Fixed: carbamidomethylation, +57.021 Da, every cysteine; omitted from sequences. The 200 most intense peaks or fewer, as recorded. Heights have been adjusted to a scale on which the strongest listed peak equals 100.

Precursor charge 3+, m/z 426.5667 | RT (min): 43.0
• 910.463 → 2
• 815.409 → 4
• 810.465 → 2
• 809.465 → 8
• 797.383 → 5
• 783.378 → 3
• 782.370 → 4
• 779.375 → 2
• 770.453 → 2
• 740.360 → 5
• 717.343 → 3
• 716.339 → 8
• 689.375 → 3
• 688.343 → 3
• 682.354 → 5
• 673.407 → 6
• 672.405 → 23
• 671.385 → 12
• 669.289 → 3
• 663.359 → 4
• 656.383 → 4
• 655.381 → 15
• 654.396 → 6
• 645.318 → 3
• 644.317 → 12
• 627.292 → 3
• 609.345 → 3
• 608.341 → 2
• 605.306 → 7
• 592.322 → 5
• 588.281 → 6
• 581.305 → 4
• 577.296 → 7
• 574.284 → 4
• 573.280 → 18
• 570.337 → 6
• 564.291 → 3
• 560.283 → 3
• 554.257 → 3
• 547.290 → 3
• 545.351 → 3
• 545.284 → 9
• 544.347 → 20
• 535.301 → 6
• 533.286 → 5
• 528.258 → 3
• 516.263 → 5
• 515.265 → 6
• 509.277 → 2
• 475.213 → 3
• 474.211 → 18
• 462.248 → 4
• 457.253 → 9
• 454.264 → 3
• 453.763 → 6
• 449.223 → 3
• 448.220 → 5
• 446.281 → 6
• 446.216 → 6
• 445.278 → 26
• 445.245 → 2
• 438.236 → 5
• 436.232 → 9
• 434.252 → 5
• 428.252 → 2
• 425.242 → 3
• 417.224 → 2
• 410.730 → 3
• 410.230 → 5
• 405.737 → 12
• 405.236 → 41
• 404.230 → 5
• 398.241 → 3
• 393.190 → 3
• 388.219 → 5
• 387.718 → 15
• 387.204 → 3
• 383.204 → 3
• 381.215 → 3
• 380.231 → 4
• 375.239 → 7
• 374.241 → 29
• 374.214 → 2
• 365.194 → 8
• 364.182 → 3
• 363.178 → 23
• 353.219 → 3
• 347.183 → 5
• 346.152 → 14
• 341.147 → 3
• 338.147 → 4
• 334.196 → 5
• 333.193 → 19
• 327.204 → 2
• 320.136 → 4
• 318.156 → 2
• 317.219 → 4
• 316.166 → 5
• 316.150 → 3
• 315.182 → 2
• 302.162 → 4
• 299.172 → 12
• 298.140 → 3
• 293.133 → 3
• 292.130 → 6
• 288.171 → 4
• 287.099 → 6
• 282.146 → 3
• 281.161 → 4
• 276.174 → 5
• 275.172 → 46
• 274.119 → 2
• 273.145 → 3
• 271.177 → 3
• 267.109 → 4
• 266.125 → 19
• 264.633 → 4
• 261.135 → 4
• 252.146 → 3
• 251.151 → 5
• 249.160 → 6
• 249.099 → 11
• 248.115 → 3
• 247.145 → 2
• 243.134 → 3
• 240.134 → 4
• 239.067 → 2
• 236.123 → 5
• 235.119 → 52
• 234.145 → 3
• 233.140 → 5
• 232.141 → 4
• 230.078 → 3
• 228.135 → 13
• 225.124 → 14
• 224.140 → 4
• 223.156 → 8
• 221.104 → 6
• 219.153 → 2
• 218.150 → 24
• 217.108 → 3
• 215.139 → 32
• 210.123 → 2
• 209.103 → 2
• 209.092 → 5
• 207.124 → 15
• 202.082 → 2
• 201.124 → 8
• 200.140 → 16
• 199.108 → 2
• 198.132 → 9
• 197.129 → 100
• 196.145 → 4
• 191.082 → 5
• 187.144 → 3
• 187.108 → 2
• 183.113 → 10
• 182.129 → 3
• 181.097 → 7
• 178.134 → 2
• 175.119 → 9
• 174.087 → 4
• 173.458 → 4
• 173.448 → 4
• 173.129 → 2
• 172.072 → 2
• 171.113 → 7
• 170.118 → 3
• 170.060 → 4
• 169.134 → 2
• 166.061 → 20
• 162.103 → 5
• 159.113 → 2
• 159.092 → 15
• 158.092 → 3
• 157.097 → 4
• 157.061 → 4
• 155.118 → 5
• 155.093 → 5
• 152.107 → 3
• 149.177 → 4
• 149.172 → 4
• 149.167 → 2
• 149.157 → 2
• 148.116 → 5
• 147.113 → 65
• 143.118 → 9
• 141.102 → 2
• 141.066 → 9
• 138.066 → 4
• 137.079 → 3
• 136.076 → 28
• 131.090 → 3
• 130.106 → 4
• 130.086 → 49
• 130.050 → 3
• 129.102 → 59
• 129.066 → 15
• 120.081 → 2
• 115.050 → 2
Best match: ELEPHQVAVGAK - 99%
PTMs: none
Elemental formula: C56H92N16O18
Precursor mass error: +0.6 ppm
Share of listed intensity explained: 41%
Bonds covered: 10 of 11
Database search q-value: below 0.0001
From protein: FAD dependent oxidoreductase (fixC, D5REM2)
Location: 176-187
Fragment assignments:
* 147.113 = y1
* 129.102 = y1-18
* 130.086 = y1-17
* 275.172 = y3
* 405.236 = y8(2+)
* 215.139 = a2
* 374.241 = y4
* 445.278 = y5
* 218.150 = y2
* 672.405 = y7
* 363.178 = internal-PHQ
* 544.347 = y6
* 200.140 = y2-18
* 655.381 = y7-17
* 225.124 = b2-18
* 228.135 = internal-AVG
* 299.172 = internal-QVA
* 405.737 = y8(2+) isotope
* 436.232 = internal-HQVA
* 716.339 = b6-18
* 365.194 = internal-HQV
* 809.465 = y8
* 201.124 = y2-17
* 673.407 = y7 isotope
* 453.763 = y9(2+)
* 588.281 = b5-18
* 446.281 = y5 isotope
* 533.286 = internal-PHQVA
* 148.116 = y1 isotope
* 276.174 = y3 isotope
* 656.383 = y7-17 isotope
* 462.248 = internal-PHQV
* 815.409 = b7-18
* 130.106 = y1-18 isotope
* 545.351 = y6 isotope
* 398.241 = internal-QVAV
* 243.134 = b2
* 454.264 = y9(2+) isotope
* 364.182 = internal-PHQ isotope
* 717.343 = b6-18 isotope
* 131.090 = y1-17 isotope
* 810.465 = y8 isotope
* 445.245 = y9-17(2+)
* 219.153 = y2 isotope
* 428.252 = y5-17
* 509.277 = y10-18(2+)
* 327.204 = internal-VAVG

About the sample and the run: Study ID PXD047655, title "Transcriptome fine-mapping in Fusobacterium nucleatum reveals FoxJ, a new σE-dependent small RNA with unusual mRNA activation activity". The sample material stems from Fusobacterium nucleatum subsp. nucleatum ATCC 23726. Conditions of this sample: strain: ATCC 23726; material: cells; genome: NZ_CP028109.1. Digestion of the proteins employed trypsin. MS instrument: Orbitrap Fusion | fragmentation: HCD.